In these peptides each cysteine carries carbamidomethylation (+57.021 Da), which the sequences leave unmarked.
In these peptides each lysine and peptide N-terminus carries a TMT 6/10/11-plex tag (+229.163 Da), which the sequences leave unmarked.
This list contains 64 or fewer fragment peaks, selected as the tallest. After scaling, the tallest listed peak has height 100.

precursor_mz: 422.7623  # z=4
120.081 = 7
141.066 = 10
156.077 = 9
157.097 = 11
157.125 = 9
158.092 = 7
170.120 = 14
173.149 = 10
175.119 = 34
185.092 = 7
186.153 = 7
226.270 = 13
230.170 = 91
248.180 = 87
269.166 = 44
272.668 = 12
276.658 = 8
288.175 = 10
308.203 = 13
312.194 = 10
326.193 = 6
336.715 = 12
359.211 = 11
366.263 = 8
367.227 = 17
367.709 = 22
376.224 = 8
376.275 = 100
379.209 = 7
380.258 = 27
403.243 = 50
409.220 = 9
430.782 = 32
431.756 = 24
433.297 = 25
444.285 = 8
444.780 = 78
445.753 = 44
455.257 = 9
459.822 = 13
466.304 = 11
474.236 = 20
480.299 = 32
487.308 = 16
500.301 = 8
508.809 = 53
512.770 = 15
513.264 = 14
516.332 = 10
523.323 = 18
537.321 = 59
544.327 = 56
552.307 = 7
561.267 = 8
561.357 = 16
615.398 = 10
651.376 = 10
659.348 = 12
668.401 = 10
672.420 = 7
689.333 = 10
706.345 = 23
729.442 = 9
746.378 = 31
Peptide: KTAEAGGVT(-18.01)GK - 90%
Molecular formula: C66[13C]12H133N16[15N]3O21; Monoisotopic mass: 1687.0237 Da; Share of listed intensity explained: 38%; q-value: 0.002; Organism: Homo sapiens
Identified fragments: 230.17 is cleaved tag, 308.20 is y4++, 336.72 is y5++, 376.28 is y1+, 380.26 is b3++, 433.30 is y2+, 444.78 is b4++, 480.30 is b5++, 500.30 is b6-NH3++, 508.81 is b6++, 516.33 is y3+, 537.32 is b7++, 615.40 is y4+, 672.42 is y5+, 729.44 is y6+

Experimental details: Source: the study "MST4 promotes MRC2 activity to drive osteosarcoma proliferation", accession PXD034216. The origin of the sample is Homo sapiens. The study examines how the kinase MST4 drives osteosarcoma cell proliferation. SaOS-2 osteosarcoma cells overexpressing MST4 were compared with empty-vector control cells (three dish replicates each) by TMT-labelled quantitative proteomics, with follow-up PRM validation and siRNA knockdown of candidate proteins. Digestion of the proteins employed trypsin. Recorded with HCD fragmentation (instrument: Orbitrap Fusion).